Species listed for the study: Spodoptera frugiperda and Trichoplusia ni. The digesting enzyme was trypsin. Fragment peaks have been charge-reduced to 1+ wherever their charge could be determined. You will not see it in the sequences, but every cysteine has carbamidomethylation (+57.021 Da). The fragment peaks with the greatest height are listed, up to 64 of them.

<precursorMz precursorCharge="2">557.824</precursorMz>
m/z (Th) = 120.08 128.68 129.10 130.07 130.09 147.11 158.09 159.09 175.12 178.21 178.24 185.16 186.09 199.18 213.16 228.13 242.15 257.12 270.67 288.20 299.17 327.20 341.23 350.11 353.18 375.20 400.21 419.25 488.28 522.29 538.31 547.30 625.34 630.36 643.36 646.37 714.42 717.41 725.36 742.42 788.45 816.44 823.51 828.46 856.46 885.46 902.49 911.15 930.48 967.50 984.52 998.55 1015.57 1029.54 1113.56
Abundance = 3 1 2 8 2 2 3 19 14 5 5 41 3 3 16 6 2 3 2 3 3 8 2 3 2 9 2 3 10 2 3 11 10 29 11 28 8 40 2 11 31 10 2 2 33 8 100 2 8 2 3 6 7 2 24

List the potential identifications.
VLNAAVQMLR
Chance of being right: 0.99
Next best: -

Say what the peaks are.
158.09 [y1-NH3]; 175.12 [y1]; 185.16 [a2]; 186.09 [internal NA]; 213.16 [b2]; 228.13 [internal LN]; 242.15 [internal AAV]; 257.12 [internal NAA]; 288.20 [y2]; 299.17 [internal LNA]; 327.20 [b3]; 419.25 [y3]; 547.30 [y4]; 646.37 [y5]; 717.41 [y6]; 788.45 [y7]; 885.46 [y8-NH3]; 902.49 [y8]; 998.55 [y9-NH3]; 1015.57 [y9]

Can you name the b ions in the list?
b2 and b3.

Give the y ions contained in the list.
y1, y2, y3, y4, y5, y6, y7, y8 and y9.

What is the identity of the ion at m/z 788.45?
The ion observed at m/z 788.45 is y7. It represents the last 7 residues (AAVQMLR), charge 1+.

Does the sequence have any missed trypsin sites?
Count: 0.